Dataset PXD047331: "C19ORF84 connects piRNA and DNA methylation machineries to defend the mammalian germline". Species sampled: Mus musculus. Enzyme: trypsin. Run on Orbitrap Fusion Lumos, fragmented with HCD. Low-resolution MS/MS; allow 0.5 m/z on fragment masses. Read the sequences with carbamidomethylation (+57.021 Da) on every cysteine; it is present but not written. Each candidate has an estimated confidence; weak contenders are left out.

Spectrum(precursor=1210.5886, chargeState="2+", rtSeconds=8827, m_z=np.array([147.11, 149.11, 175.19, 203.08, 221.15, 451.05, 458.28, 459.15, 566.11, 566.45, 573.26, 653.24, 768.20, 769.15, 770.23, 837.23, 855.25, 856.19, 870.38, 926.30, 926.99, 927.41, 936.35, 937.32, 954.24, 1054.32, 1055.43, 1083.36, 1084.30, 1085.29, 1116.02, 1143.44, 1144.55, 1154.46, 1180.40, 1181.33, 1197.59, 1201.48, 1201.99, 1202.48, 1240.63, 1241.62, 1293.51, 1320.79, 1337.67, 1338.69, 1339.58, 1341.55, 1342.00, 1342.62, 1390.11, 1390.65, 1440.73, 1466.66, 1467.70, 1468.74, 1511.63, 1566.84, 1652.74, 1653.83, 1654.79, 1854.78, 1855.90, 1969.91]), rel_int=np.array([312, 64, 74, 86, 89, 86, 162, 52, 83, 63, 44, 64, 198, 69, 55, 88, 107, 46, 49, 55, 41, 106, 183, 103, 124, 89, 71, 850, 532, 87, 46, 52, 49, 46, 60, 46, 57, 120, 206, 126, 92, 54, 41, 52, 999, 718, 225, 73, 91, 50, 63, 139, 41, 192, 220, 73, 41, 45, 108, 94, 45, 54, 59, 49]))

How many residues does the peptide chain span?
A total of 23 residues.

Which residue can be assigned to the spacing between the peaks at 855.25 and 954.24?
A difference of 98.99 is observed; it matches valine (V), residue mass 99.07.

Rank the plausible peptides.
[+42.0106]-AAEHDSDSVEPPGSEALLDAVLR
Match probability: 99%
Lower-ranked matches: nothing close

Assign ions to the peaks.
- y(1), 175.19
- b(4), 451.05
- y(4), 458.28
- y(4) 13C, 459.15
- b(5), 566.11
- y(5), 573.26
- b(6), 653.24
- b(7), 768.20
- b(7) 13C, 769.15
- b(8)-H2O, 837.23
- b(8), 855.25
- b(8) 13C, 856.19
- y(8), 870.38
- a(9), 926.30
- b(9)-H2O, 936.35
- b(9)-H2O 13C, 937.32
- b(9), 954.24
- y(20)++, 1054.32
- b(10), 1083.36
- b(10) 13C, 1084.30
- y(11), 1143.44
- y(22)++, 1154.46
- b(11), 1180.40
- b(11) 13C, 1181.33
- precursor-H2O++, 1201.48
- precursor-NH3++, 1202.48
- y(12), 1240.63
- y(12) 13C, 1241.62
- y(13)-NH3, 1320.79
- y(13), 1337.67
- y(13) 13C, 1338.69
- y(14), 1466.66
- y(14) 13C, 1467.70
- y(16), 1652.74
- y(16) 13C, 1653.83
- y(18), 1854.78
- y(18) 13C, 1855.90
- y(19), 1969.91

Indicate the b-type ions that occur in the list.
b4, b5, b6, b7, b8, b9, b10 and b11.

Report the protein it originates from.
40S small subunit processome assembly factor 1 (Fsaf1, Q8CIL4), residues 2 to 24.

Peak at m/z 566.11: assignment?
At m/z 566.11: b(5), corresponding to the first 5 residues (AAEHD), charge 1+.